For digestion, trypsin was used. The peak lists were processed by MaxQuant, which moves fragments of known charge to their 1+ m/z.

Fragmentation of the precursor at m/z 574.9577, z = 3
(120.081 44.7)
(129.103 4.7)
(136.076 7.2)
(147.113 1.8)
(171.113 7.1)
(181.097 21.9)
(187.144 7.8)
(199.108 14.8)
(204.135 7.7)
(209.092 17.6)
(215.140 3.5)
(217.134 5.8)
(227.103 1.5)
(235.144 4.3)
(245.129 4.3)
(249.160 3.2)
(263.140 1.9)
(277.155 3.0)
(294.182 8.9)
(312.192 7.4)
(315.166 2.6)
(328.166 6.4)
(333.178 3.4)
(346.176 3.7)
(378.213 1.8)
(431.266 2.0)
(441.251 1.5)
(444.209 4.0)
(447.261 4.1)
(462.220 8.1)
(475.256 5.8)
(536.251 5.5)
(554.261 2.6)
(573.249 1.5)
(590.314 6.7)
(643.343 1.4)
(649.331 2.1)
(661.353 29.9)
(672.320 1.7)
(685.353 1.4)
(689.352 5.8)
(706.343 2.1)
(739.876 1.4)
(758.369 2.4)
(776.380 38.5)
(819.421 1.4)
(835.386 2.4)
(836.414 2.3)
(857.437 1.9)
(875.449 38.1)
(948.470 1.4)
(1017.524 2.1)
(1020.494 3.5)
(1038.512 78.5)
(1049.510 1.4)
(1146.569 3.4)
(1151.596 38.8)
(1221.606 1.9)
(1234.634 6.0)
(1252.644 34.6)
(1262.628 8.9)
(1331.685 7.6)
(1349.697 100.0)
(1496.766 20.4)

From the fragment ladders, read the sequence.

Precursor (3+) at m/z 574.9577: neutral mass 1721.851 Da.

y ladder, read from the C-terminal end, beginning with water plus a proton (19.018):
y1 147.113: +128.095 = K
y2 204.135: +57.022 = G
y3 333.178: +129.043 = E
y4 462.220: +129.042 = E
y5 590.314: +128.094 = K
y6 661.353: +71.039 = A
y7 776.380: +115.027 = D
y8 875.449: +99.069 = V
y9 1038.512: +163.063 = Y
y10 1151.596: +113.084 = L/I
y11 1252.644: +101.048 = T
y12 1349.697: +97.053 = P
y13 1496.766: +147.069 = F
Whole peptide (MH+) minus the last y ion: 226.09 = perhaps E + P (order unknown)

b ions in order from the N-terminus, measured from a proton (1.007):
b2 227.103: +226.096 = perhaps E + P (order unknown)
b 685.353: +458.250 = an unassigned stretch

Result: [226.096 Da]FPTLYVDAKEEGK, incomplete where a mass is shown. I and L are not distinguished.

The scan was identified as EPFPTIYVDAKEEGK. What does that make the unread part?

226.096: EP, 226.095 by calculation
Total: 1721.851 Da calculated, 1721.851 Da from the precursor.

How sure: 99%
Marked peaks:
m/z 1349.697: y12
m/z 1038.512: y9
m/z 120.081: imm(F)
m/z 1151.596: y10
m/z 776.380: y7
m/z 875.449: y8
m/z 1252.644: y11
m/z 661.353: y6
m/z 1496.766: y13
m/z 209.092: b2-H2O
m/z 199.108: a2
m/z 294.182: internal-PTI-H2O
m/z 462.220: y4
m/z 187.144: internal-TI-CO
m/z 204.135: y2
m/z 1331.685: y12-H2O
m/z 312.192: internal-PTI
m/z 136.076: imm(Y)
m/z 590.314: y5
m/z 1234.634: y11-H2O
m/z 475.256: internal-PTIY
m/z 217.134: internal-PF-CO
m/z 689.352: internal-PTIYVD
m/z 129.103: y1-H2O
m/z 245.129: internal-PF
m/z 235.144: internal-YV-CO
m/z 444.209: y4-H2O
m/z 346.176: a3
m/z 215.140: internal-TI
m/z 1020.494: y9-H2O
m/z 333.178: y3
m/z 249.160: internal-IY-CO
m/z 277.155: internal-IY
m/z 554.261: b5-H2O
m/z 315.166: y3-H2O
m/z 758.369: y7-H2O
m/z 857.437: y8-H2O
m/z 263.140: internal-YV
m/z 147.113: y1
m/z 227.103: b2
m/z 739.876: y13-H2O^2
m/z 643.343: y6-H2O
m/z 685.353: b6